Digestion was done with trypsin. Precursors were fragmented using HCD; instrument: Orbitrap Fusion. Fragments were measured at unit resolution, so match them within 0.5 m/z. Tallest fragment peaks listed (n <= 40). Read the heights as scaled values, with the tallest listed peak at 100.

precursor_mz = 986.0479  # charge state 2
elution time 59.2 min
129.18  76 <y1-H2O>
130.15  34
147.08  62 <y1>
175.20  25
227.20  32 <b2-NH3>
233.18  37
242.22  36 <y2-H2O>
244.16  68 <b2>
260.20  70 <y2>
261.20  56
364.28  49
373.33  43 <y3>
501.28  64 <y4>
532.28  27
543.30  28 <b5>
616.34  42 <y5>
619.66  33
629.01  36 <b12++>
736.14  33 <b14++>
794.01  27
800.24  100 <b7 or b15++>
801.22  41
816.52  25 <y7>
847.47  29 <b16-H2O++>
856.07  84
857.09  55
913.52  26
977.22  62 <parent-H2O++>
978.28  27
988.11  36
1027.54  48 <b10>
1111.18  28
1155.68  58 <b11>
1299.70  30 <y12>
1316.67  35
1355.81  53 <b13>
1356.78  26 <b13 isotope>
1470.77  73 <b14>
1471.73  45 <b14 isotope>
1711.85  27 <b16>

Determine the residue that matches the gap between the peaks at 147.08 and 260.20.
Difference 113.12, in line with leucine or isoleucine (L/I) (residue mass 113.08).

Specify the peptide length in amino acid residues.
It contains 18 residues.

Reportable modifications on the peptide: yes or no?
No modifications to list.

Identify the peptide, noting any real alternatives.
1. SRSVIEQGGIQTVDQLIK [secure, 99%]

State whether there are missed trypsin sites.
The peptide has 1, after R2.